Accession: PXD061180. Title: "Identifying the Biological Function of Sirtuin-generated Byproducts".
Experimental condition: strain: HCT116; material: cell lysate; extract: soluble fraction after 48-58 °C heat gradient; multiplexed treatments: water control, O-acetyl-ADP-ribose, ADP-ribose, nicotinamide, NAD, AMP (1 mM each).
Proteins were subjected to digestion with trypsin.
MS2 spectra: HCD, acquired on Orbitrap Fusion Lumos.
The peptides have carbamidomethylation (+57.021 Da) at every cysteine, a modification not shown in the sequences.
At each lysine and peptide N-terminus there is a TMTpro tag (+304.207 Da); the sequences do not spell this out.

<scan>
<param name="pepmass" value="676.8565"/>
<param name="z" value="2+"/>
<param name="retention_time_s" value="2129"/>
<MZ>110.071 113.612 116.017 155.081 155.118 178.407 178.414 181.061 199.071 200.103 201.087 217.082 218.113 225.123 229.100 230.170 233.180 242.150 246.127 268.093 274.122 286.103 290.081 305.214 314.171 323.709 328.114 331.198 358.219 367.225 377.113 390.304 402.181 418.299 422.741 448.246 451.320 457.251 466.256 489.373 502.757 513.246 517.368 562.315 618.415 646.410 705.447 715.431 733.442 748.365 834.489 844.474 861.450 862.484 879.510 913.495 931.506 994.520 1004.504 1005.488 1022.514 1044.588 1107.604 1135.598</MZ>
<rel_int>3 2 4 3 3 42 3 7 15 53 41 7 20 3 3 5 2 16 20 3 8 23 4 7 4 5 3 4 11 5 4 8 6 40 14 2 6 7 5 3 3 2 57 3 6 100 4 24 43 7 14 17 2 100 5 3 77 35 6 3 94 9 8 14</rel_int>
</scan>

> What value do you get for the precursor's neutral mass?
1351.698 Da, the result of (m/z minus 1.00728) times 2.

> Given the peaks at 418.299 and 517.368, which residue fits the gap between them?
The step is 99.069; valine (V) has residue mass 99.068 and matches it.

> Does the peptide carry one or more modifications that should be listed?
No, none.

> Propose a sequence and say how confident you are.
1. LVESECLQA (0.99)

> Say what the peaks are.
  199.071 int(ES-H2O)
  200.103 y2-H2O
  201.087 y2-NH3
  217.082 int(ES)
  218.113 y2
  242.150 int(LQ)
  246.127 int(CL-CO)
  274.122 int(CL)
  290.081 int(EC)
  305.214 tag ion
  314.171 y3-NH3
  331.198 y3
  377.113 int(SEC)
  390.304 a1
  402.181 int(CLQ)
  418.299 b1
  489.373 a2
  517.368 b2
  618.415 a3
  646.410 b3
  705.447 a4
  715.431 b4-H2O
  733.442 b4
  834.489 a5
  844.474 b5-H2O
  862.484 b5
  994.520 a6
  1004.504 b6-H2O
  1022.514 b6
  1107.604 a7
  1135.598 b7

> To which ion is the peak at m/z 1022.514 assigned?
The ion observed at m/z 1022.514 is b6. It represents the first 6 residues (LVESEC), charge 1+.

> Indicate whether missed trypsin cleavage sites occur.
Count: 0.